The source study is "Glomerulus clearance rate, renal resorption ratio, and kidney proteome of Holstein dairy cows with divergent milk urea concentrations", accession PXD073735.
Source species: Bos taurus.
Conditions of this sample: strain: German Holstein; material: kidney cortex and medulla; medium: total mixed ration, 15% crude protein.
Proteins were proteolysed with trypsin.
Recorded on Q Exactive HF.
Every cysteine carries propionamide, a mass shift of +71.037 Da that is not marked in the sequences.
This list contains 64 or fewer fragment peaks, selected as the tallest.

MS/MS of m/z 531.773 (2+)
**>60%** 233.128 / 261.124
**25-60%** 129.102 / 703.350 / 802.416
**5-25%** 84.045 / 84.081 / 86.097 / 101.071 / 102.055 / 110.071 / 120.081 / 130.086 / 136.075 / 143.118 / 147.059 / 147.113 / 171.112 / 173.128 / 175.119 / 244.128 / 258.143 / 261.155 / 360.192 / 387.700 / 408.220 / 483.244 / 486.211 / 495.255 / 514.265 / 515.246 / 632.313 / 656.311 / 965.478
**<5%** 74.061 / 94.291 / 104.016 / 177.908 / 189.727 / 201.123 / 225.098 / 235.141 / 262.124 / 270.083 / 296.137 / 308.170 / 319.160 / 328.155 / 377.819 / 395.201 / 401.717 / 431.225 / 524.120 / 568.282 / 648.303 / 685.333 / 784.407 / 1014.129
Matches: {"PYVAHSFNK": 0.99}
Formula: C50H71N13O13
Calculated monoisotopic mass: 1061.5294 Da
Intensity explained: 76%
Neutral mass: 1061.531 Da
Explained peaks: [(84.08, "Imm-K-NH3"), (110.07, "Imm-H"), (120.08, "Imm-F"), (129.10, "y1-H2O"), (130.09, "y1-NH3"), (136.08, "Imm-Y"), (143.12, "internal-VA-CO"), (147.11, "y1"), (171.11, "internal-VA"), (225.10, "internal-HS"), (233.13, "a2"), (244.13, "y2-NH3"), (261.12, "b2"), (261.16, "y2"), (296.14, "internal-AHS"), (308.17, "internal-VAH"), (319.16, "b6-H2O++"), (360.19, "b3"), (395.20, "internal-VAHS"), (401.72, "y7++"), (408.22, "y3"), (431.23, "b4"), (483.24, "y8++"), (486.21, "internal-HSFN"), (495.26, "y4"), (568.28, "b5"), (632.31, "y5"), (685.33, "y6-H2O"), (703.35, "y6"), (784.41, "y7-H2O"), (802.42, "y7"), (965.48, "y8")]